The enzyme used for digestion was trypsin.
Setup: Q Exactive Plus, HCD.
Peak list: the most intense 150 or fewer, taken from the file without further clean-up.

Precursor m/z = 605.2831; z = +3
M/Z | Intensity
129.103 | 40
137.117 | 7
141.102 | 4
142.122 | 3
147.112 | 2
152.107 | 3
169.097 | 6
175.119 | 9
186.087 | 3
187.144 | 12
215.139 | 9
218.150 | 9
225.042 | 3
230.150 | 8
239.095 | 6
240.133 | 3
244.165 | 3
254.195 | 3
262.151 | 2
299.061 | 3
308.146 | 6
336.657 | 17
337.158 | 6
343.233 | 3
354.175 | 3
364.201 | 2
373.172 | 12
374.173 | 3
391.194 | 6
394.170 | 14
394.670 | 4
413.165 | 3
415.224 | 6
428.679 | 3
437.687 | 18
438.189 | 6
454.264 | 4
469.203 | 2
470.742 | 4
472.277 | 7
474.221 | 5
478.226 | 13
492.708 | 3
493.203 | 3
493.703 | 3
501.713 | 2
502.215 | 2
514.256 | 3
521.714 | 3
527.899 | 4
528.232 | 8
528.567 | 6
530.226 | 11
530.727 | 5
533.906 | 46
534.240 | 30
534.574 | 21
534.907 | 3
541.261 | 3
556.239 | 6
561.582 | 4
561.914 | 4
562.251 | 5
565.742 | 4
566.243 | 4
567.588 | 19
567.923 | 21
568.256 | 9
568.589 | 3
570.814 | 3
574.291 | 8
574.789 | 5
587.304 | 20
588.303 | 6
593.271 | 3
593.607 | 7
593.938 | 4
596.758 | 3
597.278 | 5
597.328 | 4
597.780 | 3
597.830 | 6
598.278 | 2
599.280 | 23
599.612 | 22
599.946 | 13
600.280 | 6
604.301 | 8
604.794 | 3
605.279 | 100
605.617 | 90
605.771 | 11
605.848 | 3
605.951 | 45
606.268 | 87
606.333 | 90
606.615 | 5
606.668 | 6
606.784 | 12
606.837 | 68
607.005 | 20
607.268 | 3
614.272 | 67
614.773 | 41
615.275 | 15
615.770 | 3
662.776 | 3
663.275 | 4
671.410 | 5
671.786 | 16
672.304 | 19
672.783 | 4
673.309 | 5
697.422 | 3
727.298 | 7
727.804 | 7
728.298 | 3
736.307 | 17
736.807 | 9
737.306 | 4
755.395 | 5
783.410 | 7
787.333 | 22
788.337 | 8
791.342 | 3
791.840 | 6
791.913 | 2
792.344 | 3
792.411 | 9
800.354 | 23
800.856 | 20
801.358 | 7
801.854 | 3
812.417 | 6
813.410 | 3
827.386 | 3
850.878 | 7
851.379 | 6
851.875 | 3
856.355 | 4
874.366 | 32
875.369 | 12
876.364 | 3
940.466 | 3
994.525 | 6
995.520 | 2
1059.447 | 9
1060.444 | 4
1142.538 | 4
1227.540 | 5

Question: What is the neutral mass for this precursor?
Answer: With 1.00728 as the proton mass, (m/z − 1.00728) × 3 = 1812.827 Da.

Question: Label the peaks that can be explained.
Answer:
141.102	internal-PA-28
169.097	internal-PA
175.119	y1
186.087	internal-GQ
187.144	a2
215.139	b2
230.150	internal-TK
308.146	y5(2+)
336.657	y6(2+)
337.158	y6(2+) 13C
343.233	b3
354.175	internal-PAGQ
373.172	internal-KED
374.173	internal-KED 13C
391.194	y3
394.170	y7(2+)
394.670	y7(2+) 13C
413.165	internal-EDPA
428.679	y8-18(2+)
437.687	y8(2+)
438.189	y8(2+) 13C
454.264	b4-18
470.742	b9(2+)
472.277	b4
474.221	internal-TKED
478.226	y4
492.708	y9-18(2+)
493.203	y9-17(2+)
493.703	y9-17(2+) 13C
501.713	y9(2+)
502.215	y9(2+) 13C
514.256	b10(2+)
521.714	y10-17(2+)
530.226	y10(2+)
530.727	y10(2+) 13C
533.906	y15(3+)
534.240	y15(3+) 13C
534.574	y15(3+) 13C2
534.907	y15(3+) 13C3
556.239	internal-PAGQSN(deam)
565.742	y11(2+)
566.243	y11(2+) 13C
567.588	y16(3+)
567.923	y16(3+) 13C
568.256	y16(3+) 13C2
568.589	y16(3+) 13C3
587.304	b5
588.303	b5 13C
597.278	y5-18
599.280	p-18(3+)
599.612	p-18(3+) 13C
599.946	p-18(3+) 13C2
600.280	p-18(3+) 13C3
605.279	p(3+)
605.617	p(3+) 13C
605.951	p(3+) 13C2
614.272	y12(2+)
614.773	y12(2+) 13C
615.275	y12(2+) 13C2
662.776	y13-18(2+)
663.275	y13-17(2+)
671.786	y13(2+)
672.304	y6
673.309	y6 13C
727.298	y14-18(2+)
727.804	y14-18(2+) 13C
736.307	y14(2+)
736.807	y14(2+) 13C
737.306	y14(2+) 13C2
755.395	b7
787.333	y7
788.337	y7 13C
791.342	y15-18(2+)
791.840	y15-17(2+)
792.344	y15-17(2+) 13C
800.354	y15(2+)
800.856	y15(2+) 13C
801.358	y15(2+) 13C2
801.854	y15(2+) 13C3
812.417	b8
850.878	y16(2+)
851.379	y16(2+) 13C
851.875	y16(2+) 13C2
856.355	y8-18
874.366	y8
875.369	y8 13C
940.466	b9
1059.447	y10
1060.444	y10 13C
1142.538	b11
1227.540	y12

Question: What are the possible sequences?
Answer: LTKEDPAGQSN(deam)GHSSER - firm, 99%